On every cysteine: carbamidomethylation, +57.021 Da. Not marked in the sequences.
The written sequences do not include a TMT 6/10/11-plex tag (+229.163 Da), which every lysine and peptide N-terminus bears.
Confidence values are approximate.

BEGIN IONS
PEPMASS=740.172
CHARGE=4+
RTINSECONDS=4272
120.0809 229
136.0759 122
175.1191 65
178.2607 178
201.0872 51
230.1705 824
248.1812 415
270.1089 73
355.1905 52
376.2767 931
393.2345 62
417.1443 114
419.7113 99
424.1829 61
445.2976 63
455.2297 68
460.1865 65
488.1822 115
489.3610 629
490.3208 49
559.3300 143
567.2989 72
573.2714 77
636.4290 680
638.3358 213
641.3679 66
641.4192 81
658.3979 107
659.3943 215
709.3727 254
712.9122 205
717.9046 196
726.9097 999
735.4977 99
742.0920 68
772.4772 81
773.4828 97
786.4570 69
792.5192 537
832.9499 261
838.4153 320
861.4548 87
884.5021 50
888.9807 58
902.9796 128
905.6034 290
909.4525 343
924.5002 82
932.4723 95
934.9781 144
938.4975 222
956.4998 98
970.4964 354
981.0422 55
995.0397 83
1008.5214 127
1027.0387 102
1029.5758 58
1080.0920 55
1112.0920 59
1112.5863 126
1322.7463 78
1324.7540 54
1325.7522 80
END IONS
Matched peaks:
- y1, 376.2767
- y2, 489.3610
- y3, 636.4290
- y4, 735.4977
- y5, 792.5192
- y6, 905.6034
- b1, 393.2345
- b3, 567.2989
- b4, 638.3358
- b5, 709.3727
- b6, 838.4153
- b7, 909.4525
- b8, 1008.5214
- b10^2+, 726.9097
- b12^2+, 832.9499
- b13^2+, 861.4548
- b14^2+, 934.9781
- b15^2+, 970.4964
- b16^2+, 1027.0387
- b18^2+, 1112.0920
- b10-H2O^2+, 717.9046
- int(AE), 201.0872
- int(PDG), 270.1089
- int(PDGM[+15.9949]), 417.1443
- int(SK), 445.2976
- int(PDGM[+15.9949]A), 488.1822
- int(VSKP), 641.4192
- Imm-F, 120.0809
- Imm-Y, 136.0759
- cleaved tag, 230.1705
- b18^2+ iso1, 1112.5863
Match: YSSAAEAVSKPDGM[+15.9949]AILGVFLK, probability 99%
Modified residues: oxidation on M14; Bonds covered: 18 of 21; Observed mass: 2956.659 Da; Stretches of unproven order: S9-K10, P11-D12

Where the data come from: This sample is of Cricetulus griseus origin. The sample: tmt channels: CHO-K1-IgG cells, CHL-YN-IgG cells, lung tissue (triplicates); fraction: 24. Proteolysis was carried out with trypsin. The fragmentation method was HCD, and the measurements were made on Orbitrap Fusion Lumos.